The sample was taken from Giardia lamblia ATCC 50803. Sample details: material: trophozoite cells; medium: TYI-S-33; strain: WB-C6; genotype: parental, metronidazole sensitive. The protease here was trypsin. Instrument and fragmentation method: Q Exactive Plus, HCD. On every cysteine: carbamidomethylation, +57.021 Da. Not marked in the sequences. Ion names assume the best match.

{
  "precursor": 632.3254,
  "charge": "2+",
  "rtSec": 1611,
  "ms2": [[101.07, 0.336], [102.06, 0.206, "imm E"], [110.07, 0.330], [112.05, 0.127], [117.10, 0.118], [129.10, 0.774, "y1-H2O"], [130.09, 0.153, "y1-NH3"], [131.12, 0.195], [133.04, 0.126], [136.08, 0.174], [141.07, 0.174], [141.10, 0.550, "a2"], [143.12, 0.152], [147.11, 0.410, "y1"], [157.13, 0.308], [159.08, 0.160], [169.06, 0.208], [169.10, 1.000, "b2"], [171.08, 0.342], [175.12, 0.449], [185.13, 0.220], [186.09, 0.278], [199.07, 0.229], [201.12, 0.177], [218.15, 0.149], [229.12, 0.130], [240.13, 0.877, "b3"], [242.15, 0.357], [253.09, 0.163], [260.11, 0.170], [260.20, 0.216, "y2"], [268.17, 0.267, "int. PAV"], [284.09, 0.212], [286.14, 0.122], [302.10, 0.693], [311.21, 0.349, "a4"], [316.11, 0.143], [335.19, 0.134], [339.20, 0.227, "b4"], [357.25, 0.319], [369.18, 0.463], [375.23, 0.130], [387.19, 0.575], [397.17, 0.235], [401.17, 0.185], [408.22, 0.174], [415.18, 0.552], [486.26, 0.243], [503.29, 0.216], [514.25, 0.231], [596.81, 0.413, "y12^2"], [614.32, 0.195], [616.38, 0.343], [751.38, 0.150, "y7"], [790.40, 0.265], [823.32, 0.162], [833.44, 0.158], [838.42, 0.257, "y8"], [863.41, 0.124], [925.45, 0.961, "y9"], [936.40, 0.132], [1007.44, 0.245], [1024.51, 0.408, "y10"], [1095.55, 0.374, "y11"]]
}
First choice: APAVSSTSSSELK, very strong
Formula: C52H90N14O22; Calculated mass: 1262.6354 Da; Mass error: +0.7 ppm; Measured neutral mass: 1262.636 Da